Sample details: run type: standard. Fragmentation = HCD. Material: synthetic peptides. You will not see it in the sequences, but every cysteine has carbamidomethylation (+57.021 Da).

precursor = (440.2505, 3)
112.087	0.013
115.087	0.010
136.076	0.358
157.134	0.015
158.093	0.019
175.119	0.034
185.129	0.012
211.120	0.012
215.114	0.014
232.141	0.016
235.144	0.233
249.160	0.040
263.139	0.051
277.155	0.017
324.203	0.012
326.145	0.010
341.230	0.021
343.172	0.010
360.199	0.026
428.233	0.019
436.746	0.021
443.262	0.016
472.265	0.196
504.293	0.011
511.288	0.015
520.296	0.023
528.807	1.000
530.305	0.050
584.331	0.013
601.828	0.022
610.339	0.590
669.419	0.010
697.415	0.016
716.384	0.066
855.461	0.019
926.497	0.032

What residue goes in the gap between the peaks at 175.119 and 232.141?
The distance between the peaks is 57.022, which fits the residue mass of glycine (G), 57.021.

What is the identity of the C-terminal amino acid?
R (arginine).

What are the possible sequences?
VYLARWGIQGR
Assignment confidence: confident

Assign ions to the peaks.
175.119 (y1+), 232.141 (y2+), 360.199 (y3+), 530.305 (y5+), 716.384 (y6+), 436.746 (y7++), 472.265 (y8++), 528.807 (y9++), 610.339 (y10++), 263.139 (b2+), 158.093 (y1-NH3+), 215.114 (y2-NH3+), 343.172 (y3-NH3+), 855.461 (y7-NH3+), 428.233 (y7-NH3++), 926.497 (y8-NH3+), 520.296 (y9-NH3++), 601.828 (y10-NH3++), 235.144 (a2+), 157.134 (int(LA-CO)), 185.129 (int(LA)), 249.160 (int(YL-CO)), 277.155 (int(YL)), 341.230 (int(LAR)), 504.293 (int(YLAR)), 112.087 (imm R-NH3), 136.076 (imm Y)